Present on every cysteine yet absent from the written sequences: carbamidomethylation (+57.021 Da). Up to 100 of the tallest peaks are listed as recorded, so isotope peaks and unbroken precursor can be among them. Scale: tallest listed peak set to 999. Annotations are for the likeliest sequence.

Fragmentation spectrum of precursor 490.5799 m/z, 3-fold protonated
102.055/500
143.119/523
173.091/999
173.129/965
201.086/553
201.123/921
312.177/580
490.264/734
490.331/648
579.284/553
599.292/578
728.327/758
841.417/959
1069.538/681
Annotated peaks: a2 (173.091), internal TV-CO (173.129), y7 (841.417), internal TV (201.123), y6 (728.327), y9 (1069.538), y2 (312.177), y5 (599.292), b2 (201.086), immonium E (102.055)
Candidate: AETVEVLEASEHR (very strong)
PTMs: none | Molecular formula: C61H100N18O24 | Monoisotopic mass: 1468.7158 Da | Bonds covered: 6 of 12 | Protein: Class I SAM-dependent RNA methyltransferase (F6W70_15270, A0AAD3X3B6) | Position in protein: 63-75 | Precursor neutral mass: 1468.718 Da | Residues whose order the peaks leave open: A1-E2, T3-V4, E5-V6, A9-E11, H12-R13

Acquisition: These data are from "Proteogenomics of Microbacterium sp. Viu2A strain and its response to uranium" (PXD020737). The sample was obtained from Microbacterium sp. Recorded for this sample: strain: Viu2A. Cleavage enzyme: trypsin. MS used: Q Exactive HF.